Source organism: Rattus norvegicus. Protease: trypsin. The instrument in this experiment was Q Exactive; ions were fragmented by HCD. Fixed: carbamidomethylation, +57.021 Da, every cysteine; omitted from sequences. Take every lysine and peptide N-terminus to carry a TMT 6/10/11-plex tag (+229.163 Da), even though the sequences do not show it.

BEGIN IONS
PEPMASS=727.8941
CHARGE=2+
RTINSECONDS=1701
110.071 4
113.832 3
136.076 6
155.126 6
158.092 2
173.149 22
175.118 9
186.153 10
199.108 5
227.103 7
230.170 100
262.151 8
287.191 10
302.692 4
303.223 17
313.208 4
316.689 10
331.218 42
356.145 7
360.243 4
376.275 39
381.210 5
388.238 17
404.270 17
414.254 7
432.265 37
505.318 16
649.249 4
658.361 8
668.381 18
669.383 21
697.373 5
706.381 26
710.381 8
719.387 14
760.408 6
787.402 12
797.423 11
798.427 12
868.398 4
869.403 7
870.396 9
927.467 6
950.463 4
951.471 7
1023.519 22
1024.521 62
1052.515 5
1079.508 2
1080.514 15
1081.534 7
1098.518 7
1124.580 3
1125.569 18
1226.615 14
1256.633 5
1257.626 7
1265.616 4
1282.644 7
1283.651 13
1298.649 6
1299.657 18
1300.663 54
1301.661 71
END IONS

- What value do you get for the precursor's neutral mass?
  Taking the proton mass 1.00728 off the m/z and then multiplying by 2 gives 1453.774 Da.

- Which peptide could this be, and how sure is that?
  TTPEEYEK (prob. 0.99)

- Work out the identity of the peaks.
  immonium Y at 136.08, whole tag at 230.17, a1 at 303.22, b1 at 331.22, internal PEE at 356.15, y1 at 376.28, a2 at 404.27, b2-H2O at 414.25, b2 at 432.27, y2 at 505.32, b4 at 658.36, y3 at 668.38, b5 at 787.40, y4 at 797.42, b6 at 950.46, y6 at 1023.52, b7 at 1079.51

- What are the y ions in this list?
  y1, y2, y3, y4 and y6.

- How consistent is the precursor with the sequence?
  A theoretical m/z of 727.8926 puts the error at +2.1 ppm.

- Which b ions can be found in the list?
  b1, b2, b4, b5, b6 and b7.

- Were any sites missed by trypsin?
  None were missed.